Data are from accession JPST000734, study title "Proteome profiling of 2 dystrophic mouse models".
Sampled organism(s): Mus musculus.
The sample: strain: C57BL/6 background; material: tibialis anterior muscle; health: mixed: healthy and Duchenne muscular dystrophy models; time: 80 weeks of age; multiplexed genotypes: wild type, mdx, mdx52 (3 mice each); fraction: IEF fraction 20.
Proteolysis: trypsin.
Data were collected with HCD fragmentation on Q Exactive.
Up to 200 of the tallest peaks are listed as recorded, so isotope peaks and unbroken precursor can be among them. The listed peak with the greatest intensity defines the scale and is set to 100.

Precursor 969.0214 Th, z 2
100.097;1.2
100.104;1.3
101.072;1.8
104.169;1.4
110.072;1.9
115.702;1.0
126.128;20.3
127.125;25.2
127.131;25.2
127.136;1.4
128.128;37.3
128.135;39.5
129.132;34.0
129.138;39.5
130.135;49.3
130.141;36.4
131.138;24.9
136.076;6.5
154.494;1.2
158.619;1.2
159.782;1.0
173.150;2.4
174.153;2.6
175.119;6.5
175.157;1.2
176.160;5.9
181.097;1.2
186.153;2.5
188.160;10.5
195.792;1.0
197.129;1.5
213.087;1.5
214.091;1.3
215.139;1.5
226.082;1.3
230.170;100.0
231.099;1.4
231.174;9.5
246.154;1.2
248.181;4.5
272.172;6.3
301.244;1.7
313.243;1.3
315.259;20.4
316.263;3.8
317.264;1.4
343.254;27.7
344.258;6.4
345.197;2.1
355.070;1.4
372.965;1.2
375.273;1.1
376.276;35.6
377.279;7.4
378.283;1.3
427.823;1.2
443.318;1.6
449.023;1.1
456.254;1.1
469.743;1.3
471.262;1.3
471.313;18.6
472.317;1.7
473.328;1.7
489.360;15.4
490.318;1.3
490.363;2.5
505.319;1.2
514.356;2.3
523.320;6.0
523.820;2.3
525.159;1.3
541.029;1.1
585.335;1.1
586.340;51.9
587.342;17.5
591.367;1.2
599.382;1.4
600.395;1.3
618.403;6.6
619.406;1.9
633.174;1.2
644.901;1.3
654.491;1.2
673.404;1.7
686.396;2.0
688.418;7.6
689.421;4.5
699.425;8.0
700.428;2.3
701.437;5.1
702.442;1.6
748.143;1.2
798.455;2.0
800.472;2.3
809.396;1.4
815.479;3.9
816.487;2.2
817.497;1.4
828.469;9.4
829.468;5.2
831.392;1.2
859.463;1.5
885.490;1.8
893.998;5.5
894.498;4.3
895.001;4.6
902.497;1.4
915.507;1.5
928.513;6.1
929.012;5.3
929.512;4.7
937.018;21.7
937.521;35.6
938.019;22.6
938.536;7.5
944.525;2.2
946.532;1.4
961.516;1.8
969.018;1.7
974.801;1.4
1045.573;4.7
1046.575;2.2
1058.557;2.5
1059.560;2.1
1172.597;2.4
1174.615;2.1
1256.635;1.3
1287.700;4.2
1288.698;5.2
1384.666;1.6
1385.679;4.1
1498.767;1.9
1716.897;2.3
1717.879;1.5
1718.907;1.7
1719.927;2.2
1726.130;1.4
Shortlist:
* (+229.16)-IQDLETENM(+15.99)ELK(+229.16) [99%]
Mass error: +2.8 ppm; Explained intensity: 80%; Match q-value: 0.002; Protein match: PTB domain-containing engulfment adapter protein 1 (Gulp1, Q8K2A1); Protein positions: 173-184; Measured neutral mass: 1936.028 Da
Interpreted peaks:
whole tag	230.170
b3	586.340
tag reporter	130.135
tag reporter	128.135
tag reporter	129.138
tag reporter	128.128
tag reporter	130.141
prec-CH4SO++ iso1	937.521
y1	376.276
tag reporter	129.132
b1	343.254
tag reporter	127.125
tag reporter	127.131
tag reporter	131.138
prec-CH4SO++ iso2	938.019
prec-CH4SO++	937.018
a1	315.259
tag reporter	126.128
b2	471.313
b3 iso1	587.342
y2	489.360
whole tag iso1	231.174
b5	828.469
b4	699.425
y1 iso1	377.279
y3	618.403
b1 iso1	344.258
b5 iso1	829.468
y9-CH4SO iso1	1288.698
y4-CH4SO	701.437
y7-CH4SO	1045.573
y9-CH4SO	1287.700
y5-CH4SO	815.479
a1 iso1	316.263
b7	1058.557
y2 iso1	490.363
b8	1172.597
a5	800.472
b4 iso1	700.428
y6-CH4SO	944.525
y5-CH4SO iso1	816.487
y7-CH4SO iso1	1046.575
b7 iso1	1059.560
y8-CH4SO	1174.615
y3 iso1	619.406
imm. Q	101.072
b2 iso1	472.317
prec++	969.018
a2	443.318
y4-CH4SO iso1	702.442
tag reporter	127.136
y5-CH4SO iso2	817.497
a1 iso2	317.264
y1 iso2	378.283
y3-H2O	600.395